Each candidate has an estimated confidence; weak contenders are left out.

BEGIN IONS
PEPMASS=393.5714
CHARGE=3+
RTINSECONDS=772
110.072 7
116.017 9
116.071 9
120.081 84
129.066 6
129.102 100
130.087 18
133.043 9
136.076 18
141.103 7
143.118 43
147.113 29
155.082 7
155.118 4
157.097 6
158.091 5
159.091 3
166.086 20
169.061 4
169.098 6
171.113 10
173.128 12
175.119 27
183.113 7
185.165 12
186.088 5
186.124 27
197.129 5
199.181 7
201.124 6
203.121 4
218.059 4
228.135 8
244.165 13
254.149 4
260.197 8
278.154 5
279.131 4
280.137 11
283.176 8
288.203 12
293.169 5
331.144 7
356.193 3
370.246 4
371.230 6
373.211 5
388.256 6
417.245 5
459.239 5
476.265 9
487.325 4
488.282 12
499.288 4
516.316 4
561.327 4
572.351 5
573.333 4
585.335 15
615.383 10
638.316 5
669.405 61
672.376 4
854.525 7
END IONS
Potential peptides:
- GAVPGKPGNLLR (confidence 99%)
Mods: none; Formula: C52H91N17O14; Monoisotopic mass: 1177.6931 Da; Error: -0.7 ppm; Backbone bonds with an ion: 7 of 11; Measured neutral mass: 1177.692 Da; Residues the ladder does not order: G1-A2, G5-K6, G8-L10
Fragment annotation: b2 at 129.066, y1-NH3 at 158.091, y1 at 175.119, b3 at 228.135, y2 at 288.203, y5 at 572.351, y6 at 669.405, y8 at 854.525

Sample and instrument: Proteins were proteolysed with trypsin. Measurements were performed with Q Exactive as the instrument.